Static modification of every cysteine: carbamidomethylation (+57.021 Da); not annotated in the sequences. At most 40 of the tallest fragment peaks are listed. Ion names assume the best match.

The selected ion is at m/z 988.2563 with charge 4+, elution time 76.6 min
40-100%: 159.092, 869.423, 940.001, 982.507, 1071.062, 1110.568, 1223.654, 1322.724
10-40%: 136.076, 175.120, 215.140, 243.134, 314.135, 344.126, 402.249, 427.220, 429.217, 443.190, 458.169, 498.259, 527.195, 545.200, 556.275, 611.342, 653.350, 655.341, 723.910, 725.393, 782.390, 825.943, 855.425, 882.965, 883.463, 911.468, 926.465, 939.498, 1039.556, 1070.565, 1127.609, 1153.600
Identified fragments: 175.120 -> y1 | 402.249 -> y3 | 653.350 -> y5 | 782.390 -> y6 | 869.423 -> y7 | 982.507 -> y8 | 1110.568 -> y9 | 1223.654 -> y10 | 1322.724 -> y11 | 882.965 -> y15^2+ | 939.498 -> y16^2+ | 1070.565 -> y18^2+ | 243.134 -> b2 | 429.217 -> b3 | 855.425 -> b7 | 926.465 -> b8 | 1039.556 -> b9 | 1153.600 -> b10 | 215.140 -> a2 | 314.135 -> internal-PTD | 344.126 -> internal-PMD | 427.220 -> internal-PTDL | 443.190 -> internal-DNNV | 458.169 -> internal-NPMD | 498.259 -> internal-PTDLA | 611.342 -> internal-PTDLAI | 136.076 -> immonium Y | 159.092 -> immonium W | 883.463 -> y15^2+ iso1 | 940.001 -> y16^2+ iso1 | 1071.062 -> y18^2+ iso1
Hits:
1. LEWPTDLAINPMDNSLYVLDNNVVLQISENHQVR [99%]
Modifications: none | Calculated mass: 3948.9680 Da | Mass error: +7.1 ppm | Intensity explained: 87% | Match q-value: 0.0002 | Observed mass: 3948.996 Da | Stretches of unproven order: L1-E2, P4-L7, P11-L16, Y17-V18, D20-V23, N30-H31, Q32-V33

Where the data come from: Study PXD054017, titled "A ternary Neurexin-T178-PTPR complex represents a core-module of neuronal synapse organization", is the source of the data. The study's record names Mus musculus and Rattus norvegicus. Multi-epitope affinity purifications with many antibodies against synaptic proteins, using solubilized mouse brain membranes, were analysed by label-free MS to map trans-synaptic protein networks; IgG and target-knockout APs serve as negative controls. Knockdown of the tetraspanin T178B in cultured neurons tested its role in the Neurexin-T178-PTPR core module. The protein sample was treated with trypsin for digestion. Fragmentation mode: HCD.